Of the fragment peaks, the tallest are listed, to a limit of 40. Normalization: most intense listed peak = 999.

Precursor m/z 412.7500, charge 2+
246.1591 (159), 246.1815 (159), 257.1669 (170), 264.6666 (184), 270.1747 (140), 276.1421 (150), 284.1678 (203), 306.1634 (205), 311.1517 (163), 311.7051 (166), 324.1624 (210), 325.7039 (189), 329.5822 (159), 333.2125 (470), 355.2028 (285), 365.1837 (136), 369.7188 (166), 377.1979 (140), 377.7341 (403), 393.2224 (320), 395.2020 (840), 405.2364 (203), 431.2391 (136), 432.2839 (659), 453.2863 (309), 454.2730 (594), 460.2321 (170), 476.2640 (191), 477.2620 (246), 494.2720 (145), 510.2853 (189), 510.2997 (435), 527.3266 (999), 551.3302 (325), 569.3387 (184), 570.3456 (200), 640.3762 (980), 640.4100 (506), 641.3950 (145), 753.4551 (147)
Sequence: AIAHVSVK, 0.90
Modified residues: none | Molecular formula: C37H65N11O10 | Monoisotopic mass: 823.4916 Da | Error: -7.4 ppm | Explained intensity: 35% | Cleavages seen: 6 of 7 | Measured neutral mass: 823.485 Da | Stretches of unproven order: V7-K8
Identified fragments: 246.18: y2, 333.21: y3, 393.22: b4, 395.20: int. AHVS, 432.28: y4, 551.33: y5-H2O, 569.34: y5, 640.38: y6, 753.46: y7

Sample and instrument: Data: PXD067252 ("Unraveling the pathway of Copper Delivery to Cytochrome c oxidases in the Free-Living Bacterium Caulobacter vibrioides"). The biological source of the sample is Caulobacter vibrioides NA1000. Recorded for this sample: strain: NA1000; material: whole cells. Protease: trypsin. The mass spectrometer was timsTOF Pro.